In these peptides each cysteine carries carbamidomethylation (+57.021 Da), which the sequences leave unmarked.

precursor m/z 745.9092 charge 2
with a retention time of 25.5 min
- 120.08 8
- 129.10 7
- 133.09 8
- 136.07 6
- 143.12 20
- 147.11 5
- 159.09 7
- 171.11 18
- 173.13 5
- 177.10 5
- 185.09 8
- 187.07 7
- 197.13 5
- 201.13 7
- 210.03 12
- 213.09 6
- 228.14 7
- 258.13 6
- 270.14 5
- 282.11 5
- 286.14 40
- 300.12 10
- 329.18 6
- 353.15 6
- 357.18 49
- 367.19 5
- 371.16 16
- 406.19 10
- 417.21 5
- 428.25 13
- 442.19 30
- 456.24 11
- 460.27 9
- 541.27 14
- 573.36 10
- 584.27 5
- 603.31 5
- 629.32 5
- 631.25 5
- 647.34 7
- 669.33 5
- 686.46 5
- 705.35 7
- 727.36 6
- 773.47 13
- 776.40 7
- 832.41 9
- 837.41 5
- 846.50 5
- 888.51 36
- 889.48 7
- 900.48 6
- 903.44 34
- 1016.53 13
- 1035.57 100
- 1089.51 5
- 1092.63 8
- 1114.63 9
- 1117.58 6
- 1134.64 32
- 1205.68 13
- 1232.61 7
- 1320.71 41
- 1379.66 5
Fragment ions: {"147.11": "y1", "460.27": "y4", "573.36": "y5", "686.46": "y6", "773.47": "y7", "888.51": "y8", "1035.57": "y9", "1134.64": "y10", "1205.68": "y11", "1320.71": "y12", "171.11": "b2", "286.14": "b3", "357.18": "b4", "456.24": "b5", "603.31": "b6", "129.10": "y1-H2O", "143.12": "a2", "329.18": "a4", "428.25": "a5", "187.07": "int DA", "120.08": "imm(F)"}
Suggested sequence: AVDAVFDSILEALK (confidence 99%)
Mods: none | Chemical formula: C68H111N15O22 | Calculated mass: 1489.8028 Da | Intensity explained: 56% | Bonds covered: 10 of 13 | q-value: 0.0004 | Neutral mass: 1489.804 Da | Stretches of unproven order: A1-V2, E11-L13

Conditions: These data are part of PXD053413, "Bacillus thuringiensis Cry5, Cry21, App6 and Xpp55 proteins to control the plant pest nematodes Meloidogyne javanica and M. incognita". The material is from Bacillus thuringiensis. For digestion, trypsin was used. Instrument used: TripleTOF 6600.